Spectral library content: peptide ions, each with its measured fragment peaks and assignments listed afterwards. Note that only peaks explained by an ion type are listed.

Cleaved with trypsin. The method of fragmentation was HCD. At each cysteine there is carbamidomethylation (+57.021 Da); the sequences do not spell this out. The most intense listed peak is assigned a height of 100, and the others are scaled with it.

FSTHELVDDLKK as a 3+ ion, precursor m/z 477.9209
147.112 : 70% [y1]
207.113 : 39% [a2]
239.114 : 33% [internal TH]
242.186 : 23% [internal LK]
267.109 : 23% [internal HE]
275.209 : 45% [y2]
308.136 : 10% [internal STH-H2O]
326.145 : 20% [internal STH]
330.131 : 23% [internal VDD]
380.194 : 10% [internal HEL]
388.292 : 42% [y3]
443.216 : 11% [internal LVDD]
455.190 : 45% [internal STHE]
473.216 : 11% [b4]
503.321 : 42% [y4]
548.803 : 68% [y9 2+]
574.263 : 11% [a5]
600.333 : 19% [y5-H2O]
602.256 : 48% [b5]
618.346 : 100% [y5]
642.843 : 62% [y11 2+]
715.340 : 44% [b6]
717.416 : 48% [y6]
830.496 : 44% [y7]
959.540 : 55% [y8]
P(correct): 0.99

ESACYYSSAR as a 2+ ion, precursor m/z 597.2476
158.091 : 3% [y1-NH3]
175.118 : 12% [y1]
189.086 : 8% [a2]
199.071 : 15% [b2-H2O]
204.079 : 3% [internal AC-CO]
217.082 : 8% [b2]
229.129 : 3% [y2-NH3]
232.075 : 10% [internal AC]
246.155 : 2% [y2]
270.108 : 12% [b3-H2O]
288.116 : 2% [b3]
296.105 : 12% [internal CY-CO]
299.139 : 2% [internal YY-CO]
316.159 : 2% [y3-NH3]
319.106 : 3% [internal SAC]
324.101 : 3% [internal CY]
327.135 : 1% [internal YY]
333.187 : 13% [y3]
420.219 : 53% [y4]
430.138 : 12% [b4-H2O]
444.688 : 3% [y7-H2O 2+]
453.689 : 3% [y7 2+]
565.276 : 3% [y5-H2O]
583.282 : 100% [y5]
728.336 : 6% [y6-H2O]
746.344 : 90% [y6]
889.345 : 3% [y7-NH3]
906.371 : 42% [y7]
977.408 : 25% [y8]
1064.445 : 2% [y9]
P(correct): 0.99

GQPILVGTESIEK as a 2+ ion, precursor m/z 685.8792
147.112 : 3% [y1]
169.061 : 33% [b2-NH3]
183.149 : 88% [internal PI-CO]
186.087 : 48% [b2]
211.144 : 72% [internal PI]
258.144 : 11% [y2-H2O]
276.156 : 8% [y2]
283.140 : 8% [b3]
324.228 : 43% [internal PIL]
368.229 : 3% [a4]
375.153 : 2% [internal GTES]
389.240 : 6% [y3]
396.226 : 6% [b4]
423.296 : 12% [internal PILV]
476.270 : 18% [y4]
481.315 : 3% [a5]
509.308 : 6% [b5]
587.302 : 11% [y5-H2O]
593.341 : 21% [y11 2+]
593.840 : 22% [y11 2+ isotope]
605.319 : 6% [y5]
706.366 : 11% [y6]
763.382 : 84% [y7]
844.441 : 2% [y8-H2O]
862.450 : 77% [y8]
957.519 : 3% [y9-H2O]
975.533 : 100% [y9]
1088.617 : 15% [y10]
1167.648 : 3% [y11-H2O]
1185.671 : 52% [y11]
1186.674 : 54% [y11 isotope]
P(correct): 0.99

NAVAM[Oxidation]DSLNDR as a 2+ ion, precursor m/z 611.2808
143.117 : 7% [internal AV-CO]
158.092 : 52% [a2]
171.112 : 8% [internal AV]
175.119 : 29% [y1]
186.087 : 66% [b2]
257.159 : 5% [a3]
267.144 : 14% [b3-H2O]
268.129 : 16% [b3-NH3]
285.155 : 63% [b3]
290.144 : 4% [y2]
334.107 : 4% [internal AM[Oxidation]D]
356.193 : 4% [b4]
387.163 : 5% [y3-NH3]
404.192 : 5% [y3]
517.274 : 5% [y4]
604.304 : 54% [y5]
719.329 : 45% [y6]
802.364 : 29% [y7-CH4SO]
866.365 : 26% [y7]
873.405 : 100% [y8-CH4SO]
937.401 : 85% [y8]
972.474 : 18% [y9-CH4SO]
1036.471 : 15% [y9]
P(correct): 0.99

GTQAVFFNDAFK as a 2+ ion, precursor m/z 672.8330
141.066 : 34% [b2-H2O]
147.113 : 11% [y1]
159.076 : 10% [b2]
172.108 : 6% [internal QA-CO]
200.103 : 10% [internal QA]
212.102 : 6% [internal TQ-H2O]
219.149 : 3% [internal VF-CO]
230.077 : 6% [internal ND]
230.113 : 8% [internal TQ]
247.144 : 6% [internal VF]
262.119 : 3% [internal FN]
267.149 : 8% [internal FF-CO]
269.124 : 45% [b3-H2O]
287.135 : 40% [b3]
294.181 : 20% [y2]
295.144 : 8% [internal FF]
299.170 : 10% [internal QAV]
301.115 : 14% [internal NDA]
330.177 : 6% [a4]
334.141 : 2% [internal DAF]
340.161 : 12% [b4-H2O]
358.172 : 50% [b4]
365.218 : 22% [y3]
377.147 : 14% [internal FND]
394.211 : 2% [internal VFF]
439.231 : 7% [b5-H2O]
448.182 : 16% [internal FNDA]
457.241 : 8% [b5]
480.244 : 14% [y4]
524.215 : 10% [internal FFND]
577.261 : 3% [y5-NH3]
584.795 : 7% [y10-H2O 2+]
585.289 : 11% [y10-NH3 2+]
594.286 : 27% [y5]
741.356 : 45% [y6]
871.395 : 3% [y7-NH3]
888.423 : 100% [y7]
987.493 : 47% [y8]
1058.526 : 31% [y9]
P(correct): 0.99